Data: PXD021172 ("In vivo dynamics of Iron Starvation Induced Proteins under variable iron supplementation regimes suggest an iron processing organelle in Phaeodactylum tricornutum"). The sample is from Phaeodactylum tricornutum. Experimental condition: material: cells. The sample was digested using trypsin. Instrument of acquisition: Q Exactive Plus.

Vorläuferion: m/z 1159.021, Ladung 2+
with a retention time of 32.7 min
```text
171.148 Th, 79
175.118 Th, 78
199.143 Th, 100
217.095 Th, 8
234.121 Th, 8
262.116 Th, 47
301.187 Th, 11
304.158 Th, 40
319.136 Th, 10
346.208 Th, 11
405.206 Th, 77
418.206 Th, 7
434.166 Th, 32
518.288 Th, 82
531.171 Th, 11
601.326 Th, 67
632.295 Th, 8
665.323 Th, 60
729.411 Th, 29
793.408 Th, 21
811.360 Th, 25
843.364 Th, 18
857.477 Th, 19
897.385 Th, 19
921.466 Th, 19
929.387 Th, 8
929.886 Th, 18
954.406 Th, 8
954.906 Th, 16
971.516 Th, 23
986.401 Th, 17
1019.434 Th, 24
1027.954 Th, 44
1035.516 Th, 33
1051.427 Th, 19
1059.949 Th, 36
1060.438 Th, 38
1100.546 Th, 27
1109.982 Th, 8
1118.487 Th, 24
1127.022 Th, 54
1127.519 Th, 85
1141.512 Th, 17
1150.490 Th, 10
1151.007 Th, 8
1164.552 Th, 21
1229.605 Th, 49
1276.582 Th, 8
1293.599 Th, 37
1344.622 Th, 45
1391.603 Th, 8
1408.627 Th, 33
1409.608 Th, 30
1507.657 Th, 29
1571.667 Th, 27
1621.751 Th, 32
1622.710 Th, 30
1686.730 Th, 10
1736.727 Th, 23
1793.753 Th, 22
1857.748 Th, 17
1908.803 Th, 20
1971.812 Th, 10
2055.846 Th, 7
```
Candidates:
1. VVFNGDNYDEENQKM(ox)LTER: 99%
Modified residues: oxidation on M15 | Chemical formula: C97H149N27O37S | Monoisotopic mass: 2316.0328 Da | Share of listed intensity explained: 65% | Cleavages seen: 16 of 18 | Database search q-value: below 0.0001 | From protein: GLNA, glutamine synthase (GLNA, B7G6Q6)
Peak annotations:
a2 171.15
y1 175.12
b2 199.14
int FN-CO 234.12
int FN 262.12
y2 304.16
int FNG 319.14
b3 346.21
y3 405.21
int VFNG 418.21
int FNGD 434.17
y4 518.29
y5-CH4SO 601.33
b6 632.30
y5 665.32
y6 793.41
y13++ 843.36
y7-CH4SO 857.48
y7 921.47
y15++ 929.39
y16-CH4SO++ 954.41
y16-CH4SO++ isotope 954.91
y8-CH4SO 971.52
y16++ 986.40
y8 1035.52
y17-NH3++ 1051.43
y17++ 1059.95
parent-NH3++ 1150.49
y9 1164.55
y10-CH4SO 1229.61
y10-NH3 1276.58
y10 1293.60
y11-CH4SO 1344.62
y11-NH3 1391.60
y11 1408.63
y12 1571.67
y15 1857.75
y16 1971.81